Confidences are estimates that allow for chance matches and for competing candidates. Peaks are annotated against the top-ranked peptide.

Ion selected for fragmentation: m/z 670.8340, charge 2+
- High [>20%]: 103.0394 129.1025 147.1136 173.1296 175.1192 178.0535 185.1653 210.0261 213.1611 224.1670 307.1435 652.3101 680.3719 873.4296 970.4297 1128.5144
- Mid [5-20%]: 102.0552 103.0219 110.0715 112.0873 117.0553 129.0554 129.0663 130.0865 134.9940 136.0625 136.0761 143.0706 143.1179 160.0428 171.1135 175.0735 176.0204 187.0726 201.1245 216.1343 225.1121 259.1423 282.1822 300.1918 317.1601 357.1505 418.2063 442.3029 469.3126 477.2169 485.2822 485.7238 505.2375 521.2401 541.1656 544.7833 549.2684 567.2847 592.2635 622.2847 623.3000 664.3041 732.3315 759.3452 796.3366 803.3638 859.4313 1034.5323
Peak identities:
m/z 147.1136: y1
m/z 307.1435: y2
m/z 521.2401: y4
m/z 622.2847: y5
m/z 759.3452: y6
m/z 970.4297: y8
m/z 485.7238: y8++
m/z 1128.5144: y10
m/z 213.1611: b2
m/z 300.1918: b3
m/z 1034.5323: b10
m/z 129.1025: y1-H2O
m/z 130.0865: y1-NH3
m/z 477.2169: y8-NH3++
m/z 282.1822: b3-H2O
m/z 185.1653: a2
m/z 664.3041: int. PNHTVD
m/z 110.0715: imm H
Proposed peptide: VLSAPNHTVDC[Carbamidomethyl]K (0.99)
Calculated monoisotopic mass: 1339.6554 Da; Mass error: -1.5 ppm; Intensity explained: 35%; Bond coverage: 8 of 11; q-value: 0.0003; Source protein: Ferric/cupric reductase transmembrane component 1 (FRE1, P32791); Protein's organism: Saccharomyces cerevisiae; Measured neutral mass: 1339.653 Da; Order taken from the database: V1-L2, P5-N6, V9-D10

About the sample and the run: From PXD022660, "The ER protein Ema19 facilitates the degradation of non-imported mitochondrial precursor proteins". Organisms in this study: Chlamydomonas reinhardtii and Saccharomyces cerevisiae. The sample: material: cell lysate; medium: full medium with 2% glucose; extract: GFP-Trap co-immunoprecipitation, on-bead tryptic digest. Protease used: trypsin. Acquired on Q Exactive HF. Fragments with a clear isotope pattern were recalculated as singly charged ions.